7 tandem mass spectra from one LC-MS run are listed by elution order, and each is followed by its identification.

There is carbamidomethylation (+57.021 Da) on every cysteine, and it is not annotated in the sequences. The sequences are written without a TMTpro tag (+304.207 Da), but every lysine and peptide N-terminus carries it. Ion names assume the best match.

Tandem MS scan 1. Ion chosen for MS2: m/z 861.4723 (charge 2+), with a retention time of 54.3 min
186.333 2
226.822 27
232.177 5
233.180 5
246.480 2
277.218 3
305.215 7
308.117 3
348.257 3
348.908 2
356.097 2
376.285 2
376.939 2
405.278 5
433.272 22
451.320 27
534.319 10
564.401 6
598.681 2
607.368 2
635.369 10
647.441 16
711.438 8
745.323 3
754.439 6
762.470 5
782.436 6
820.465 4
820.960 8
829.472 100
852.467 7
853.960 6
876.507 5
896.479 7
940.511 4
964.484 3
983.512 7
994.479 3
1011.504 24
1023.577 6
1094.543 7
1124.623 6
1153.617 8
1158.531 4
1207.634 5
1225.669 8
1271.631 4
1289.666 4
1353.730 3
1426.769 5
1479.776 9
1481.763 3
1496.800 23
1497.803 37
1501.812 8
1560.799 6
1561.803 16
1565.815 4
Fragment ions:
- y1 +K, 451.320
- y2 +I, 564.401
- y3 +M[Oxidation], 711.438
- y5 +ND, 940.511
- y8 +TTF, 1289.666
- b1 +Q, 433.272
- b2 +T, 534.319
- b3 +T, 635.369
- b4 +F, 782.436
- b5 +N, 896.479
- b6 +D, 1011.504
- b7 +M[Oxidation], 1158.531
- b8 +I, 1271.631
- y3-CH4SO, 647.441
- y4-CH4SO, 762.470
- y5-CH4SO, 876.507
- y6-CH4SO, 1023.577
- y7-CH4SO, 1124.623
- y8-CH4SO, 1225.669
- b6-NH3, 994.479
- b7-CH4SO, 1094.543
- b8-CH4SO, 1207.634
- a1, 405.278
- a3, 607.368
- a4, 754.439
- a6, 983.512
- prec-CH4SO²⁺, 829.472
- prec-H2O²⁺, 852.467
- intact tag, 305.215
Candidate sequences:
- QTTFNDM[Oxidation]IK (99%)

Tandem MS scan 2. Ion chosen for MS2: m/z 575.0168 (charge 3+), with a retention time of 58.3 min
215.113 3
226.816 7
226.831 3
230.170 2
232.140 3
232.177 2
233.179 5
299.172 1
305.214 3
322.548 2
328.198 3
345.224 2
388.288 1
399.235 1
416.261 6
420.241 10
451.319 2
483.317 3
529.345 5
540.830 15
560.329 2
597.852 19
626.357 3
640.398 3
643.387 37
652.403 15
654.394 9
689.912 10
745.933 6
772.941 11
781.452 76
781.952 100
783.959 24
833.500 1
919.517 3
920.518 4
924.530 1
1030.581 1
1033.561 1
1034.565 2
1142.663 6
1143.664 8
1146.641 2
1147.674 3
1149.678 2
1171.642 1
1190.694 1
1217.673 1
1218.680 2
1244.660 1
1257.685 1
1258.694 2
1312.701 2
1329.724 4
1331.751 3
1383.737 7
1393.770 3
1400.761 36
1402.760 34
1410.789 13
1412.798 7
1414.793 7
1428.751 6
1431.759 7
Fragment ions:
- y2 +GR, 232.140
- y3 +L, 345.224
- y4 +A, 416.261
- y5 +I, 529.345
- y6 +N, 643.387
- y9²⁺ +LKD, 652.403
- b1 +D, 420.241
- b3²⁺ +LK, 483.317
- b4²⁺ +D, 540.830
- b5²⁺ +N, 597.852
- b6²⁺ +I, 654.394
- b7²⁺ +A, 689.912
- y2-NH3, 215.113
- y3-NH3, 328.198
- y4-NH3, 399.235
- y6-NH3, 626.357
- internal NIA, 299.172
- intact tag, 305.214
Candidate sequences:
- DLKDNIALGR (99%)

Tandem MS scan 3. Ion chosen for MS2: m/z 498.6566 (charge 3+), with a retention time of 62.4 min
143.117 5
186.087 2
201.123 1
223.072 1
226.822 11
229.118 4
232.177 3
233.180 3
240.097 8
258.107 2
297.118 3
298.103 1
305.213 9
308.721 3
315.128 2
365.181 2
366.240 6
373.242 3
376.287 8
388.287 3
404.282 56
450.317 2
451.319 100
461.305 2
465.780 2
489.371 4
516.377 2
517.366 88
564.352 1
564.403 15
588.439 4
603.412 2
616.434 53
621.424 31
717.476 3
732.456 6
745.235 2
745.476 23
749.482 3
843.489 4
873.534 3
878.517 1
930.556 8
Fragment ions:
- y1 +K, 451.319
- y2 +I, 564.403
- y3 +G, 621.424
- y4 +Q, 749.482
- y5 +E, 878.517
- b1 +V, 404.282
- b2 +I, 517.366
- b3 +V, 616.434
- b4 +E, 745.476
- b5 +Q, 873.534
- b6 +G, 930.556
- y3-H2O, 603.412
- y4-NH3, 732.456
- a1, 376.287
- a2, 489.371
- a3, 588.439
- a4, 717.476
- internal QG, 186.087
- internal VE-CO, 201.123
- internal VE, 229.118
- internal EQ-H2O, 240.097
- internal EQ, 258.107
- internal EQG-H2O, 297.118
- internal EQG, 315.128
- intact tag, 305.213
Candidate sequences:
- VIVEQGIK (99%)

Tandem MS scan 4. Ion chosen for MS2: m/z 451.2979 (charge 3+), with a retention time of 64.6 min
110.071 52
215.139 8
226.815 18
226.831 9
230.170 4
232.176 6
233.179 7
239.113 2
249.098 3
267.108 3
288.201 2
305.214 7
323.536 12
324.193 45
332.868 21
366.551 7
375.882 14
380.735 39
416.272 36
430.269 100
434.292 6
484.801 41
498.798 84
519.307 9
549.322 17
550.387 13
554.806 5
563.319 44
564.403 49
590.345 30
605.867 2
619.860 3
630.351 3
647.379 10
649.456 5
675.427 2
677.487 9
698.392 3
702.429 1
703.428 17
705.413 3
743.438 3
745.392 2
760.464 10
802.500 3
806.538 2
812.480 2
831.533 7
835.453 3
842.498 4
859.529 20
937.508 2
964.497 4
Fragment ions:
- y2 +VK, 550.387
- y3 +V, 649.456
- b2 +DV, 519.307
- b3 +A, 590.345
- b4 +I, 703.428
- b5 +V, 802.500
- y1-NH3, 434.292
- intact tag, 305.214
Candidate sequences:
- DVAIVVK (90%)

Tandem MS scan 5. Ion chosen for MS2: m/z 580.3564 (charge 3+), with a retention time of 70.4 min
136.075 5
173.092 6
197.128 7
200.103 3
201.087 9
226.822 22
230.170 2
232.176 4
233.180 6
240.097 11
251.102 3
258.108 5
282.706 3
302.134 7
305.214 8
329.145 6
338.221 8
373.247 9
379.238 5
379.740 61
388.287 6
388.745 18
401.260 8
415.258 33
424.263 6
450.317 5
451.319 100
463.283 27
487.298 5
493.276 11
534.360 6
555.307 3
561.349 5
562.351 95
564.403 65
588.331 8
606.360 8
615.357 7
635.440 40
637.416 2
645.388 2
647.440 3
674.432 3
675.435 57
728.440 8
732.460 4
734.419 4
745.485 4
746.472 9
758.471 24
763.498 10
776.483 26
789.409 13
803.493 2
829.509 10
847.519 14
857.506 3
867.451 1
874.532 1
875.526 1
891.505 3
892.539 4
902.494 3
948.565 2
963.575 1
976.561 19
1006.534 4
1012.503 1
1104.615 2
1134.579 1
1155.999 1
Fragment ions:
- y1 +K, 451.319
- y2 +L, 564.403
- y2²⁺, 282.706
- y3 +A, 635.440
- y4 +Q, 763.498
- y5 +E, 892.539
- y6 +A, 963.575
- b2 +SA, 463.283
- b3 +V, 562.351
- b4 +L, 675.435
- b5 +T, 776.483
- b6 +A, 847.519
- b7 +E, 976.561
- b8 +Q, 1104.615
- y4-H2O, 745.485
- y4-NH3, 746.472
- y5-H2O, 874.532
- b5-H2O, 758.471
- b6-H2O, 829.509
- a3, 534.360
- a4, 647.440
- a7, 948.565
- internal TA, 173.092
- internal QA, 200.103
- internal AE, 201.087
- internal EQ-H2O, 240.097
- internal EQ, 258.108
- internal TAE, 302.134
- internal AEQ, 329.145
- intact tag, 305.214
Candidate sequences:
- SAVLTAEQALK (99%)

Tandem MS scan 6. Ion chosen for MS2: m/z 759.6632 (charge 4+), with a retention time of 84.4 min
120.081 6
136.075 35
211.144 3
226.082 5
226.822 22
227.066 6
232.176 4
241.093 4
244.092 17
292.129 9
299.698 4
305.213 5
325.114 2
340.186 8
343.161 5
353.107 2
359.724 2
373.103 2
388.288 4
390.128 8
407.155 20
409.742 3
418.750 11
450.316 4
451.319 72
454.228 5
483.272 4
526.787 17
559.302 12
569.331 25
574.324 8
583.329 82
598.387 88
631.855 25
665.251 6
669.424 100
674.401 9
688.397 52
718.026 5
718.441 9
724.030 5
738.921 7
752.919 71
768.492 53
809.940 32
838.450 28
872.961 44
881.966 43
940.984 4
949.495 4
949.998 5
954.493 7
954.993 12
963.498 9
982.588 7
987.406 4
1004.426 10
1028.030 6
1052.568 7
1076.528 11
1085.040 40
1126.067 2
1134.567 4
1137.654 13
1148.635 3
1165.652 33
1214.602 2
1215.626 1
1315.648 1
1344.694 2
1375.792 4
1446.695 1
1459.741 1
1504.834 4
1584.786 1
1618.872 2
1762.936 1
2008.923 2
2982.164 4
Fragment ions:
- y1 +K, 451.319
- y2 +F, 598.387
- y2²⁺, 299.698
- y3 +A, 669.424
- y4 +V, 768.492
- y6 +DV, 982.588
- b4²⁺, 418.750
- b5²⁺ +E, 483.272
- b6 +S, 1052.568
- b6²⁺, 526.787
- b7 +L, 1165.652
- b7²⁺, 583.329
- b8²⁺ +P, 631.855
- b9 +L, 1375.792
- b9²⁺, 688.397
- b10 +E, 1504.834
- b10²⁺, 752.919
- b11 +N, 1618.872
- b11²⁺, 809.940
- b12²⁺ +G, 838.450
- b13 +S, 1762.936
- b13²⁺, 881.966
- b14²⁺ +Y, 963.498
- b16²⁺ +QD, 1085.040
- b17²⁺ +V, 1134.567
- b4-H2O²⁺, 409.742
- b7-NH3, 1148.635
- b7-H2O²⁺, 574.324
- b13-H2O²⁺, 872.961
- b14-H2O²⁺, 954.493
- b14-NH3²⁺, 954.993
- b16-NH3²⁺, 1076.528
- b17-NH3²⁺, 1126.067
- a7, 1137.654
- internal LP, 211.144
- internal EN-H2O, 226.082
- internal EN, 244.092
- internal YQ, 292.129
- internal PLE, 340.186
- internal QDV, 343.161
- internal YQD, 407.155
- internal PLEN, 454.228
- Imm-F, 120.081
- Imm-Y, 136.075
- intact tag, 305.213
Candidate sequences:
- RFLDESLPLENGSYQDVVAFK (99%)

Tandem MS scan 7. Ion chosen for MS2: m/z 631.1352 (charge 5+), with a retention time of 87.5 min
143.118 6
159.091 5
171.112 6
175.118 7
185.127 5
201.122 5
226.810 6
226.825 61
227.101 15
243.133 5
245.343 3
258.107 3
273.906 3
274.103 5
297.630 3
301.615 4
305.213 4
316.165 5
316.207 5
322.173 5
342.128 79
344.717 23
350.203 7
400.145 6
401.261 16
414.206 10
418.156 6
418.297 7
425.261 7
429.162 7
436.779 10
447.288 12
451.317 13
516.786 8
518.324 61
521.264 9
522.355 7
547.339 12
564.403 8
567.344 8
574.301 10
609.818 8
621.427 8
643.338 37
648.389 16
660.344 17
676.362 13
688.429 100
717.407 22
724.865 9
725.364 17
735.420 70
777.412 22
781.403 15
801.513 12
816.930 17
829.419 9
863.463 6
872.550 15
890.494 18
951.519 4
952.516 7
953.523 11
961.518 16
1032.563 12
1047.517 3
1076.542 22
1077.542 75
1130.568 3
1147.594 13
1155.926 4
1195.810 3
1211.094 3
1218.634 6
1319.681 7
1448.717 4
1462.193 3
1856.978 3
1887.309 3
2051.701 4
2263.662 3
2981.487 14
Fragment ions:
- y1 +R, 175.118
- y3 +HL, 425.261
- y5 +HN, 676.362
- y6 +T, 777.412
- y7 +L, 890.494
- y9 +AA, 1032.563
- y9²⁺, 516.786
- y10 +D, 1147.594
- y10²⁺, 574.301
- y11 +A, 1218.634
- y11²⁺, 609.818
- y12 +T, 1319.681
- y12²⁺, 660.344
- y13 +E, 1448.717
- y13²⁺, 724.865
- y14²⁺ +L, 781.403
- y15²⁺ +A, 816.930
- b2 +AA, 447.288
- b3 +A, 518.324
- b5 +IG, 688.429
- b6 +I, 801.513
- b7 +A, 872.550
- y10-NH3, 1130.568
- internal ADA, 258.107
- internal GTD, 274.103
- internal IAM, 316.165
- intact tag, 305.213
Candidate sequences:
- AAAIGIAMGSGTDVALETADAALTHNHLR (99%)

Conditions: enzyme=trypsin. Tandem mass spectra were obtained on Orbitrap Fusion Lumos.